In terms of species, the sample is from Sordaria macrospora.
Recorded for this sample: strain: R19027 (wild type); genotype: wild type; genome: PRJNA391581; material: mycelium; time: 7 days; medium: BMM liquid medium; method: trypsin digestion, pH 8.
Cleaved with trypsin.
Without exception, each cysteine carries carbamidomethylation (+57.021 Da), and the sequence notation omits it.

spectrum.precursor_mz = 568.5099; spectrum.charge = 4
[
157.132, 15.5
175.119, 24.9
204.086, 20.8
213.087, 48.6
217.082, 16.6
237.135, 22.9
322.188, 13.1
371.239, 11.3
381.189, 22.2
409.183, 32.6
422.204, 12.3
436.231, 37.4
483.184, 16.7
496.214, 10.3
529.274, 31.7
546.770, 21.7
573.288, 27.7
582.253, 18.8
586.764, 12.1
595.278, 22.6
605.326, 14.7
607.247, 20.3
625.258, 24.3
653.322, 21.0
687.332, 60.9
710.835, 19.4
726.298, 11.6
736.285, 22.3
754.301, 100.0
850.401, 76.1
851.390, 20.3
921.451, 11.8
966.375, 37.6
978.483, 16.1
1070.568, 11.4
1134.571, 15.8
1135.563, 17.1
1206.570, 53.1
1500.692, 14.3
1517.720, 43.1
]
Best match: GDVHSEEPDVNNKYNHNFR [very high]
Calculated monoisotopic mass: 2270.0101 Da
Error: +0.2 ppm
Matched intensity: 79%
Cleavages seen: 15 of 18
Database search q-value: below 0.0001
Source protein: UBR-type domain-containing protein (SMACR_05563, A0A8S8ZZ69)
Location: 151-169
Residues whose order the peaks leave open: G1-H4
Identified fragments: {"y1+": 175.119, "y2+": 322.188, "y3+": 436.231, "y4+": 573.288, "y5+": 687.332, "y6+": 850.401, "y7+": 978.483, "y8++": 546.770, "y9+": 1206.570, "y10++": 653.322, "y11++": 710.835, "y12+": 1517.720, "b4+": 409.183, "b5+": 496.214, "b6+": 625.258, "b7+": 754.301, "b9+": 966.375, "y9-NH3++": 595.278, "y12-NH3+": 1500.692, "b6-H2O+": 607.247, "b7-H2O+": 736.285, "a4+": 381.189, "int. PD": 213.087, "int. SE": 217.082, "int. VH": 237.135, "int. HSEE": 483.184}